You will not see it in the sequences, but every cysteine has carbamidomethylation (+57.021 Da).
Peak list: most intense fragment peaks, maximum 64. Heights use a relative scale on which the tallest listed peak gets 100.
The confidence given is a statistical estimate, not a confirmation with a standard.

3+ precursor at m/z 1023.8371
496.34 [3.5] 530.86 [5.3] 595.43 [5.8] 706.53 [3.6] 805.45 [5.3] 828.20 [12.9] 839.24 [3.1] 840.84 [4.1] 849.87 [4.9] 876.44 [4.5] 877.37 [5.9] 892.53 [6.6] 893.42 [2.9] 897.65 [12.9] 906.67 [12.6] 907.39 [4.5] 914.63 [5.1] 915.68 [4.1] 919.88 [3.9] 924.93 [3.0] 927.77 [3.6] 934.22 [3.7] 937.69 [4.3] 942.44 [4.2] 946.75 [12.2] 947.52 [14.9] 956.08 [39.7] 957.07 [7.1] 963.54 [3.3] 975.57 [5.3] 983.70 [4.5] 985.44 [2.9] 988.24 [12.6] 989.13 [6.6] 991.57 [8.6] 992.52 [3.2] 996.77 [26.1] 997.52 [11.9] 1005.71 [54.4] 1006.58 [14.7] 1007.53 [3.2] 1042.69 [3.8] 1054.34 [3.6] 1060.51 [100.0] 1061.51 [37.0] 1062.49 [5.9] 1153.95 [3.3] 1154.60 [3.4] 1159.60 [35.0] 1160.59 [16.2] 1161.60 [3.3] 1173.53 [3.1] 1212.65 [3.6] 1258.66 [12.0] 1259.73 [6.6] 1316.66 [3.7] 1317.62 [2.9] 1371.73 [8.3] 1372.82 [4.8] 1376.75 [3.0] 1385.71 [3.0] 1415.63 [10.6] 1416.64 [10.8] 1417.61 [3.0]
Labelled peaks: 805.45 y7, 892.53 y8 +S, 963.54 y9 +A, 1060.51 y10 +P, 530.86 y10 2+, 1159.60 y11 +V, 1258.66 y12 +V, 1371.73 y13 +L, 828.20 y16 2+ +PSV, 876.44 b7, 1415.63 b11, 849.87 b14 2+ +PSV, 906.67 b15 2+ +L, 956.08 b16 2+ +V, 1005.71 b17 2+ +V, 897.65 b15-H2O 2+, 996.77 b17-H2O 2+, 893.42 y8 iso1, 1061.51 y10 iso1, 1160.59 y11 iso1, 1259.73 y12 iso1, 1372.82 y13 iso1, 1416.64 b11 iso1
Putative peptide: VNEKYELCDTYPSVLVVPASVSDEDLK (confidence 0.90)
Modifications: only the fixed ones
Chemical formula: C135H213N31O48S
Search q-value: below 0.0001
Measured neutral mass: 3068.489 Da
Order not fixed by the main ion series: V1-L7, C8-Y11, P12-V14, V21-K27

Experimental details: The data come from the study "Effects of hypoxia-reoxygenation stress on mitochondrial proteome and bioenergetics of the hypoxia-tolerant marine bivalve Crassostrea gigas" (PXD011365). The analysed material came from Magallana gigas. Sample conditions: material: gill mitochondria; extract: phosphoprotein-enriched mitochondrial proteins. Proteolysis was carried out with trypsin. Low-resolution MS/MS; allow 0.5 m/z on fragment masses.